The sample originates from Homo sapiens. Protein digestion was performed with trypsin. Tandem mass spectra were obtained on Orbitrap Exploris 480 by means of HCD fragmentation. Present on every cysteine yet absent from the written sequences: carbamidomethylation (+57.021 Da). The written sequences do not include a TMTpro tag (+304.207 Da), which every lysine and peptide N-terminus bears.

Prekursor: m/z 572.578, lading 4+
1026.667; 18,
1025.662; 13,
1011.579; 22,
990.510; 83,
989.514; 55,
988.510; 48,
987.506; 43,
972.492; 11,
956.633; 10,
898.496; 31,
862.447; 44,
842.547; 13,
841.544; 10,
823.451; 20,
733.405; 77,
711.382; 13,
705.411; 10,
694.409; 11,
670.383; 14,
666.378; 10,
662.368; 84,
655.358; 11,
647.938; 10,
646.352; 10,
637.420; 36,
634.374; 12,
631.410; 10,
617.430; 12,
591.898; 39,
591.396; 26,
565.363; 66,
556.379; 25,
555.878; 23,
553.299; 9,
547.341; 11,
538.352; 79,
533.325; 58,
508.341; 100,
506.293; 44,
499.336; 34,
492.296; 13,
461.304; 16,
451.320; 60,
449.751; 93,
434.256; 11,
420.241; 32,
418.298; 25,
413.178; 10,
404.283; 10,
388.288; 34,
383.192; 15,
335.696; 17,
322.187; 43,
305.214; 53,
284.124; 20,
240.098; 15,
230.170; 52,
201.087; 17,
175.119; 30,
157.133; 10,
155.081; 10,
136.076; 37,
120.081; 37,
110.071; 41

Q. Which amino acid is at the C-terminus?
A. Lysine, K.

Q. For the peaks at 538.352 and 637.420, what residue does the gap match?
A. Observed difference: 99.068. Matching residue: valine (V). Residue mass: 99.068.

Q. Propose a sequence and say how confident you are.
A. DIHLDLPSNNNLVSK
Est. probability: 99%

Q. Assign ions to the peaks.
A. {"449.751": "b5++", "538.352": "y2", "451.320": "y1", "533.325": "b2", "305.214": "intact tag", "506.293": "b6++", "110.071": "imm. H", "637.420": "y3", "420.241": "b1", "898.496": "b5", "1011.579": "b6", "335.696": "b3++", "670.383": "b3", "655.358": "b9++", "413.178": "PSNN internal", "646.352": "b9-H2O++"}
Apparently also in the isolation window: LDEAEQLALKGGK, 4+, precursor 571.85. Ions: y2 508.341, y3 565.363, b3 662.368, b4 733.405, b5 862.447, b6 990.510